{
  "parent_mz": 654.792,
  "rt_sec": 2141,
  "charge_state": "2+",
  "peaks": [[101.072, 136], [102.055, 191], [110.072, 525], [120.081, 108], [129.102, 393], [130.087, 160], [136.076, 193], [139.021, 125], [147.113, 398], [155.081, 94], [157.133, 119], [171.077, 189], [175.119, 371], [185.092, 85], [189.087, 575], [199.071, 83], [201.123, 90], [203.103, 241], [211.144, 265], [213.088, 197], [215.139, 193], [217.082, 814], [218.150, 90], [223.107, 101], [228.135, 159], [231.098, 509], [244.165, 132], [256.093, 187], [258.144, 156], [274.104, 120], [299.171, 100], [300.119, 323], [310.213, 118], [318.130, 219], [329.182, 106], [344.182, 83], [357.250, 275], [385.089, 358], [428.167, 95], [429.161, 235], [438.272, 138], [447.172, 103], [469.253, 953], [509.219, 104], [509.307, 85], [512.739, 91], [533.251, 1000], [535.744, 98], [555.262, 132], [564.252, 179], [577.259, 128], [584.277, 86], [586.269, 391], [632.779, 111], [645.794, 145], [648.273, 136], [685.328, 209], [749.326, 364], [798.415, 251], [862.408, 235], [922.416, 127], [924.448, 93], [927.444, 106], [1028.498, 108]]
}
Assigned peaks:
Imm-E: 102.055
y1: 175.119
a2: 189.087
b2-H2O: 199.071
b2: 217.082
b3-H2O: 300.119
b3: 318.130
int(TEL): 344.182
b4-H2O: 429.161
b4: 447.172
y4-CH4SO: 469.253
y4: 533.251
y5-CH4SO: 584.277
y5: 648.273
y6-CH4SO: 685.328
y6: 749.326
y7-CH4SO: 798.415
y7: 862.408
y9-CH4SO: 1028.498
Proposed peptide: SETELTDPNM(+15.99)R (prob. 0.99)
Chemical formula: C51H85N15O23S
Theoretical neutral mass: 1307.5663 Da
Bonds covered: 7 of 10
Species: Caenorhabditis elegans
Neutral mass: 1307.569 Da
Order taken from the database: S1-E2, P8-M10

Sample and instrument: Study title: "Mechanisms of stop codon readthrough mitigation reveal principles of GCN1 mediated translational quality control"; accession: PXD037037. Species listed for the study: Caenorhabditis elegans and Homo sapiens. Proteolysis was carried out with trypsin. MS2 spectra: HCD, acquired on Q Exactive HF.